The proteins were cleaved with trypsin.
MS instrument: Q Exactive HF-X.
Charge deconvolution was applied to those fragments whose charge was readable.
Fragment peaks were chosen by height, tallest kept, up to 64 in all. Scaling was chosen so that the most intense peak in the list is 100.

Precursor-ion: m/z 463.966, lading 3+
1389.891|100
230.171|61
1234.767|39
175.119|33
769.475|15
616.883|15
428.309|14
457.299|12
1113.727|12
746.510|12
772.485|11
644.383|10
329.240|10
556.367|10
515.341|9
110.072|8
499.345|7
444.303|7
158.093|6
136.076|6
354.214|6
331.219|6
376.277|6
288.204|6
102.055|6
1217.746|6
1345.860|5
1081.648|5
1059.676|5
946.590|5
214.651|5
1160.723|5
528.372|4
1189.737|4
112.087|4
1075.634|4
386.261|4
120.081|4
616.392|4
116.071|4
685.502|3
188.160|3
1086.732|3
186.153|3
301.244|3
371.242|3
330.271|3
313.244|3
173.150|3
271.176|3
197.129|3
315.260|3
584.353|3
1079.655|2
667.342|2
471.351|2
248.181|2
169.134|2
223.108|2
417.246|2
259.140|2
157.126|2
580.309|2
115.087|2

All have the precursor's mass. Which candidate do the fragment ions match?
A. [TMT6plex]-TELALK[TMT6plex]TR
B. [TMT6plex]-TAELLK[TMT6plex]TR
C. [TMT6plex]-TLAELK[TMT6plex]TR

C, which is [TMT6plex]-TLAELK[TMT6plex]TR. For the b and y ions, the match counts are 5 for A, 5 for B and 8 for C.

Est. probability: 99%
Assignments: 175.119 -> y(1); 746.510 -> y(4); 946.590 -> y(6); 1059.676 -> y(7); 331.219 -> b(1); 444.303 -> b(2); 515.341 -> b(3); 644.383 -> b(4); 158.093 -> y(1)-NH3; 259.140 -> y(2)-NH3; 616.392 -> a(4); 1389.891 -> prec; 102.055 -> immonium E; 112.087 -> immonium R-NH3; 230.171 -> whole tag